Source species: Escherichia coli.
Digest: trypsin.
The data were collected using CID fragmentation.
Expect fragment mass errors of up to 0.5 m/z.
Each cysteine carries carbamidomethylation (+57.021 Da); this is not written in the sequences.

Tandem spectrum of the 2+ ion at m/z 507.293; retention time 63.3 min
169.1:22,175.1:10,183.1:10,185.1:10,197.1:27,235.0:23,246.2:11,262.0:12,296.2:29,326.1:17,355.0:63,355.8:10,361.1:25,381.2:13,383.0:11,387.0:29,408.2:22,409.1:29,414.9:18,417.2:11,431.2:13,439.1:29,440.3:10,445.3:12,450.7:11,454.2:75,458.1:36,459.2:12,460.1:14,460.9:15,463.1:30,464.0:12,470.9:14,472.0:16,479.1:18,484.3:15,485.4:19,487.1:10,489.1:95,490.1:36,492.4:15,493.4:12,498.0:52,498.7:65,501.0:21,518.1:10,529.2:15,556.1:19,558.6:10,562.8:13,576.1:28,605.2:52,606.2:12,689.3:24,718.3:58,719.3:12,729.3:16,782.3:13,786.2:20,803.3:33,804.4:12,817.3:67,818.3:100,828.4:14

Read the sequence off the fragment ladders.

The precursor's neutral mass is 1012.571 Da, given m/z 507.293 and charge 2+.

y series | from C-terminus | start H2O + H+ (19.018):
y1 175.1: +156.1 = R
y 361.1: +186.0 = a mass that would fit W, or A + D, or E + G, or S + V
y 458.1: +97.0 = P
y 605.2: +147.1 = F
y 718.3: +113.1 = L/I
y 817.3: +99.0 = V
Intact peptide (MH+) less the final y ion: 196.3 = a mass that would fit P + V

b series, reading in from the N-terminus, initial value a proton (1.007):
b2 197.1: +196.1 = a mass that would fit P + V
b3 296.2: +99.1 = V
b4 409.1: +112.9 = L/I
b 782.3: +373.2 = residues not identified by this step
Remaining mass between the last b ion and MH+ - H2O: 213.3 = a mass that would fit G + R, or N + V

Across the two ladders, b 782.3 to the complement of y 361.1: 128.8 = E
Across the two ladders, b 782.3 to the complement of y 175.1: 57.2 = G

Result: <196.1>VLFPEGR, incomplete where a mass is shown. I and L are not distinguished.

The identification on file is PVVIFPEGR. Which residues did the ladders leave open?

The gap of 196.1 is PV, calculated 196.121.
Its calculated mass is 1012.571 Da, and the precursor gives 1012.571.

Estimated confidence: firm, 99%
Fragment matches:
  817.3 y_7
  718.3 y_6
  498.0 precursor-H2O^2
  605.2 y_5
  458.1 y_4
  296.2 b_3
  409.1 b_4
  197.1 b_2
  361.1 y_3
  169.1 a_2
  782.3 b_7
  459.2 y_4+i
  606.2 y_5+i
  719.3 y_6+i
  175.1 y_1